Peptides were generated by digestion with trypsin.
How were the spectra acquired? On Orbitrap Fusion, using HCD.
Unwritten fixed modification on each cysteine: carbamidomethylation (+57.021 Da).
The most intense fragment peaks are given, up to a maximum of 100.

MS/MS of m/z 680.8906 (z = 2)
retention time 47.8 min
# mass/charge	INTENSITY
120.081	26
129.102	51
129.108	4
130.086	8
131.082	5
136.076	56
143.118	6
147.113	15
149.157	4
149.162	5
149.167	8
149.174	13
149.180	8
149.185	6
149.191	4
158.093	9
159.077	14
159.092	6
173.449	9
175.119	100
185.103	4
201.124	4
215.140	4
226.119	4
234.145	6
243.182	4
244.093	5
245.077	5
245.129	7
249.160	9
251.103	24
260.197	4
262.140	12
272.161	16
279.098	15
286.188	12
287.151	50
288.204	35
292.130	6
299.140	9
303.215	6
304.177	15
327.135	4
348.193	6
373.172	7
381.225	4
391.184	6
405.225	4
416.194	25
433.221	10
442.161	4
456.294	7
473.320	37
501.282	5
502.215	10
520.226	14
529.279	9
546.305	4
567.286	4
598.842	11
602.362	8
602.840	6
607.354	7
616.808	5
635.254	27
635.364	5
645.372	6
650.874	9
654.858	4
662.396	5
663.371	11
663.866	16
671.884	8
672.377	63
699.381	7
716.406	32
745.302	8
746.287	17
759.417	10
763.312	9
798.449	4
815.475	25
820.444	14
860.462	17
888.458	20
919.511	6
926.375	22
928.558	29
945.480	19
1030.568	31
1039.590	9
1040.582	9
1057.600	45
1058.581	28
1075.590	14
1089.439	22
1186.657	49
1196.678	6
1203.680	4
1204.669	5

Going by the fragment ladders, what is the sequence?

The precursor ion (m/z 680.8906, charge 2+) has a neutral mass of 1359.767 Da.

y series read C-terminus first; origin at water plus a proton (19.018):
y1 175.119: +156.101 = R
y2 303.215: +128.096 = K
y4 473.320: +170.105 = perhaps A + V, or G + L/I (order unknown)
y5 602.362: +129.042 = E
y6 716.406: +114.044 = N
y7 815.475: +99.069 = V
y8 928.558: +113.083 = L/I
y9 1057.600: +129.042 = E
Step from the last y ion to MH+: 303.17 = perhaps F + R (order unknown)

Start at 1.007 (a proton) and follow the b series from the N-terminus:
b2 304.177: +303.170 = perhaps F + R (order unknown)
b3 433.221: +129.044 = E
b4 546.305: +113.084 = L/I
b5 645.372: +99.067 = V
b6 759.417: +114.045 = N
b7 888.458: +129.041 = E
b8 945.480: +57.022 = G
b10 1186.657: +241.177 = perhaps K + L/I (order unknown)
Last b ion to whole peptide (MH+, less water): 156.11 = R

The complement of y 303.215 lies 113.09 from b 945.480: L/I

Combined: [303.170 Da]ELVNEGLKR. These steps give only the mass of each gap. L is written for L/I.

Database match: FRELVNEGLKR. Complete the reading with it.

FR weighs 303.170, for the gap of 303.170.
The whole peptide comes to 1359.762 Da, against 1359.767 measured.

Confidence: near certain
Ion assignments: 120.081: immonium F | 158.093: y_1-NH3 | 175.119: y_1 | 244.093: internal-NE | 286.188: y_2-NH3 | 287.151: b_2-NH3 | 303.215: y_2 | 304.177: b_2 | 405.225: a_3 | 416.194: b_3-NH3 | 433.221: b_3 | 456.294: y_4-NH3 | 473.320: y_4 | 529.279: b_4-NH3 | 546.305: b_4 | 598.842: y_10-NH3 2+ | 602.362: y_5 | 607.354: y_10 2+ | 645.372: b_5 | 671.884: precursor-H2O 2+ | 672.377: precursor-NH3 2+ | 699.381: y_6-NH3 | 716.406: y_6 | 759.417: b_6 | 798.449: y_7-NH3 | 815.475: y_7 | 860.462: a_7 | 888.458: b_7 | 928.558: y_8 | 945.480: b_8 | 1039.590: y_9-H2O | 1040.582: y_9-NH3 | 1057.600: y_9 | 1186.657: b_10 | 1196.678: y_10-NH3